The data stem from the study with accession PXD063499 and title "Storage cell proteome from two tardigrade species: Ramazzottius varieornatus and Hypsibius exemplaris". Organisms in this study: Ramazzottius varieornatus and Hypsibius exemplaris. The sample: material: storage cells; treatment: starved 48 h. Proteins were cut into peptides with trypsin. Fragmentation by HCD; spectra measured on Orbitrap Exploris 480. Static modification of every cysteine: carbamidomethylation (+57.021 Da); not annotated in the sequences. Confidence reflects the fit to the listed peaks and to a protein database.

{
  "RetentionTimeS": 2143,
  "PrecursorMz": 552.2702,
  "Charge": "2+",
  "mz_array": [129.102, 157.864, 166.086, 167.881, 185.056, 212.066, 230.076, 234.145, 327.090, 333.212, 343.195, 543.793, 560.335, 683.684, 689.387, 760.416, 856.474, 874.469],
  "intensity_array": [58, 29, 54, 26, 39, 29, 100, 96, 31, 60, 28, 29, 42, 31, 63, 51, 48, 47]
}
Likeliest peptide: DNNAENIVSK (very high, 99%)
Modified residues: none
Formula: C44H74N14O19
Theoretical neutral mass: 1102.5255 Da
Bonds covered: 6 of 9
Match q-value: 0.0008
Protein match: Uncharacterized protein (RvY_13943-1, A0A1D1VPQ3)
Organism: Ramazzottius varieornatus
Observed mass: 1102.526 Da
Peak labels:
y1-H2O 129.102
b2-H2O 212.066
b2 230.076
y2 234.145
b3-NH3 327.090
y3 333.212
y5 560.335
y6 689.387
y7 760.416
y8 874.469